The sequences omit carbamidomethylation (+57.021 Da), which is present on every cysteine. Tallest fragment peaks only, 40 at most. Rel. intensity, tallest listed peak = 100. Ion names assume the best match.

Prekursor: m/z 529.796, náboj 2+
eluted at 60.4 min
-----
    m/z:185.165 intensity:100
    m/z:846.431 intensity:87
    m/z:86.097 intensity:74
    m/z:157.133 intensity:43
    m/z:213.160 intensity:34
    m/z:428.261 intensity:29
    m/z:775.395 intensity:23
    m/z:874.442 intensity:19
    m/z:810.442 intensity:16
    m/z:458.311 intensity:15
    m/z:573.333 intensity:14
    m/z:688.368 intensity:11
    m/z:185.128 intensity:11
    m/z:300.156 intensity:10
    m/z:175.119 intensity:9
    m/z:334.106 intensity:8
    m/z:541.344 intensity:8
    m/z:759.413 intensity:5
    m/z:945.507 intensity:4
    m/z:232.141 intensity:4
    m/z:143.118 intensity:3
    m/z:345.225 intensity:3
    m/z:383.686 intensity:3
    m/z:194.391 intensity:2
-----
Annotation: 175.119 [y1]; 232.141 [y2]; 345.225 [y3]; 458.311 [y4]; 573.333 [y5]; 688.368 [y6]; 775.395 [y7]; 846.431 [y8]; 945.507 [y9]; 213.160 [b2]; 185.165 [a2]; 86.097 [imm L/I]
Candidate sequences: {"LVASDDILGR": "99%"}
PTMs: none
Chemical formula: C45H79N13O16
Explained intensity: 71%
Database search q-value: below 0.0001
Protein: UvrABC system protein A (uvrA, A0AAJ5VDV8)
Residues: 215-224
Probable second peptide in the scan: AIDAM[Oxidation]IPVGR (2+), giving 185.128 [b2]; 300.156 [b3]; 428.261 [y4]; 541.344 [y5]; 759.413 [y7]; 874.442 [y8]

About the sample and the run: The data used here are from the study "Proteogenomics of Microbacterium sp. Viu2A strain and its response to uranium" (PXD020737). This sample is of Microbacterium sp. origin. Proteins were cut into peptides with trypsin. Mass spectrometer used: Q Exactive HF.